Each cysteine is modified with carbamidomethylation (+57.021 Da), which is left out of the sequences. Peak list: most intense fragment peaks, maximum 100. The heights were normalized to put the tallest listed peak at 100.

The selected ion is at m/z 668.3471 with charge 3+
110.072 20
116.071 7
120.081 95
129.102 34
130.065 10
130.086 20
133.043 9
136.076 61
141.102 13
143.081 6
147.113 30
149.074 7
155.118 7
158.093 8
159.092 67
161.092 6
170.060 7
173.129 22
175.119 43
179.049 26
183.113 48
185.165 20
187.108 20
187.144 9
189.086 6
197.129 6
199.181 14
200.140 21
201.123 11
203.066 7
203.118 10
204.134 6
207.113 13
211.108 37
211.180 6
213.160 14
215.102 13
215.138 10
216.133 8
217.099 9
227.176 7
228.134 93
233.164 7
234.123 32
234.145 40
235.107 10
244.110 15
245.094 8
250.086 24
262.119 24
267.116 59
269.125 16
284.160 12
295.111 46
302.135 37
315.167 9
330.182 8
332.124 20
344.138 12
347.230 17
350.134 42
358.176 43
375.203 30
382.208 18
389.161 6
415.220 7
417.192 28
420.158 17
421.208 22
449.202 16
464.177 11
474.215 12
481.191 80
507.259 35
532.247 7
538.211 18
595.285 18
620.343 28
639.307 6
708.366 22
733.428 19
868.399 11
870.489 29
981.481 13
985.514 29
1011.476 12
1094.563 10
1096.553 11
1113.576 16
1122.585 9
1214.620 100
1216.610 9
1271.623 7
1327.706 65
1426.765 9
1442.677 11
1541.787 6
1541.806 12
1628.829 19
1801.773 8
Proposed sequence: INFSDVITQDHLLCLSK
Confidence: 99%
PTMs: only the fixed ones | Formula: C88H143N23O28S | Mass error: +0.1 ppm | Explained intensity: 47% | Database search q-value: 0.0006 | Species: Spodoptera frugiperda | Precursor neutral mass: 2002.019 Da
Labelled peaks:
110.072,imm H
120.081,imm F
129.102,y1-H2O+
130.086,y1-NH3+
133.043,imm C(cam)
147.113,y1+
200.140,a2+
211.108,b2-NH3+
216.133,y2-H2O+
228.134,b2+
234.145,y2+
302.135,internal SDV
332.124,internal FSD-H2O
347.230,y3+
350.134,internal FSD
358.176,b3-NH3+
375.203,b3+
415.220,internal SDVI
449.202,internal FSDV
464.177,internal NFSD
507.259,y4+
620.343,y5+
733.428,y6+
870.489,y7+
985.514,y8+
1096.553,y9-NH3+
1113.576,y9+
1214.620,y10+
1327.706,y11+
1426.765,y12+
1541.806,y13+
1628.829,y14+

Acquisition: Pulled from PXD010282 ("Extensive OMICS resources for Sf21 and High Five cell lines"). Species listed for the study: Spodoptera frugiperda and Trichoplusia ni. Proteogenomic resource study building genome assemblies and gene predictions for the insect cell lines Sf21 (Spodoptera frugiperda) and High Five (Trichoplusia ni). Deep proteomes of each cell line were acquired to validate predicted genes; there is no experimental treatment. Experimental condition: strain: Sf21; material: cells; extract: tryptic peptides, high pH reversed-phase prefractionated; method: MaxQuant Andromeda peak list, HCD FTMS. Digestion enzyme: trypsin. Fragment peaks have been charge-reduced to 1+ wherever their charge could be determined.